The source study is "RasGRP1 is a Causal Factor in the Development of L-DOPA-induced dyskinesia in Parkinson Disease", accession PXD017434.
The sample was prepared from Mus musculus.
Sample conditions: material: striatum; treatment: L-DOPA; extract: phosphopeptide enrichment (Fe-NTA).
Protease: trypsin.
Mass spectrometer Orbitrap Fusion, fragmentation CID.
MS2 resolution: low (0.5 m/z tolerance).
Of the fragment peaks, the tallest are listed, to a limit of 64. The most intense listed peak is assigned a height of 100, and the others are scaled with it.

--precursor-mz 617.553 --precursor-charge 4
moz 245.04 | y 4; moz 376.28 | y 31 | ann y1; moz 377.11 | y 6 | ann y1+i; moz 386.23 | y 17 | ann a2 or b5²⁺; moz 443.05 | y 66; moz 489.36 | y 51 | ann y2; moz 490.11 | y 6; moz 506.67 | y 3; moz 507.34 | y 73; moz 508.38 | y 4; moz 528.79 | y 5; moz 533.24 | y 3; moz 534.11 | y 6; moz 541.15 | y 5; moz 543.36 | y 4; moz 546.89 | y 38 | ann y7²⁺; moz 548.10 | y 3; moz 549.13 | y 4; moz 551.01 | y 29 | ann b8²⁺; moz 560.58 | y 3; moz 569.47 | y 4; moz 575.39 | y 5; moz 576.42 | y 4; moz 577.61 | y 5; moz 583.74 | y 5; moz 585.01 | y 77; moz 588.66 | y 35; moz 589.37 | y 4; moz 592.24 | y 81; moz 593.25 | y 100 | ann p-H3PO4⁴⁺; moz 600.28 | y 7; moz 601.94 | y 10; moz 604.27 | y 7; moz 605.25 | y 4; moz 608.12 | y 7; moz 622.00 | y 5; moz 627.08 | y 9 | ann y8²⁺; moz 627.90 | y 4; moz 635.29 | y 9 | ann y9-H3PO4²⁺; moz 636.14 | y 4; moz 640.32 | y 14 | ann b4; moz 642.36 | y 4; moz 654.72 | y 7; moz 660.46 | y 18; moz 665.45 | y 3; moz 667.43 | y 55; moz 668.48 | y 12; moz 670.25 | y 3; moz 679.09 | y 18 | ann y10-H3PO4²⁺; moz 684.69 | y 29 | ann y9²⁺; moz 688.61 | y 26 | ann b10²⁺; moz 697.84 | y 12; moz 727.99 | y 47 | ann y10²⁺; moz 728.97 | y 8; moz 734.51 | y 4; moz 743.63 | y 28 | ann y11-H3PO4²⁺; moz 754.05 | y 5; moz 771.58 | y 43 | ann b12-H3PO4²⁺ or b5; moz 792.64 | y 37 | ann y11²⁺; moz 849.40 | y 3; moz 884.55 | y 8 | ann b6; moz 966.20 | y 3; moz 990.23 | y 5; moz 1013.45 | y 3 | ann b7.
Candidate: [+229.1629]-SPPEMLESDC[+57.0215]PS[+79.9663]PLELK[+229.1629] 0.99
Mods: a TMT 6/10/11-plex tag on the N-terminus, carbamidomethylation on C10, phosphorylation on S12 and a TMT 6/10/11-plex tag on K17
Elemental formula: C98[13C]8H174N21[15N]2O37PS2
Calculated monoisotopic mass: 2466.1829 Da
Bond coverage: 8 of 16
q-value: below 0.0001
Protein's organism: Mus musculus
Measured neutral mass: 2466.183 Da
Residues the ladder does not order: S1-E4, M5-L6, P11-E15